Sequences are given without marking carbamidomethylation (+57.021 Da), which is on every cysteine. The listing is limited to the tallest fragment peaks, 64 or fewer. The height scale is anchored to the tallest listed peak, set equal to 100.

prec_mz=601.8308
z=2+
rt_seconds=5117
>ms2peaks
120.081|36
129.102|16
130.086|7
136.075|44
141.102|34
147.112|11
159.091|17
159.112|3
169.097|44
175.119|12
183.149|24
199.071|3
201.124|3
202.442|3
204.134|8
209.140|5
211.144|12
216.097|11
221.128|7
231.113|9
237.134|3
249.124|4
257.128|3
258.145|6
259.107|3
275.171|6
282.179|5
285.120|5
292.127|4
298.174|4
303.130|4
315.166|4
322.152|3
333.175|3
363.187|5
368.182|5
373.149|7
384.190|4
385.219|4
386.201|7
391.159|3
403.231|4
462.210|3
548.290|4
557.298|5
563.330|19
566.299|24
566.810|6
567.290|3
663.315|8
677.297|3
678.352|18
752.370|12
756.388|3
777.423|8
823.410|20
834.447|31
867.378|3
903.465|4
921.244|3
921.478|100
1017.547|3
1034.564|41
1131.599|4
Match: APLSGVDFQLR
Certainty: 0.99
Mods: none; Elemental formula: C54H87N15O16; Mass error: +1.3 ppm; Explained intensity: 57%; Bonds covered: 8 of 10; Protein: Alpha-1B-glycoprotein (A1BG, P04217); Protein positions: 234-244; Protein's organism: Homo sapiens; Precursor neutral mass: 1201.647 Da; Peptide ends: one end was not made by the enzyme
Labelled peaks: {"Imm-F": 120.081, "a2": 141.102, "b2": 169.097, "y1": 175.119, "internal PL-CO": 183.149, "internal LS": 201.124, "internal PL": 211.144, "internal LSG": 258.145, "b3": 282.179, "internal PLS": 298.174, "internal DFQ": 391.159, "y10-H2O 2+": 557.298, "y4": 563.330, "y5": 678.352, "y6": 777.423, "y7": 834.447, "y8-H2O": 903.465, "y8": 921.478, "y9-NH3": 1017.547, "y9": 1034.564, "y10": 1131.599}

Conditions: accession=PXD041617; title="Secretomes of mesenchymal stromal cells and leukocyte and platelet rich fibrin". This sample is of Homo sapiens origin. Recorded for this sample: material: L-PRF conditioned medium; extract: conditioned medium, 3 kDa ultrafiltration. Proteins were subjected to digestion with trypsin. The mass spectrometer used was LTQ Orbitrap Elite, with HCD as the fragmentation method.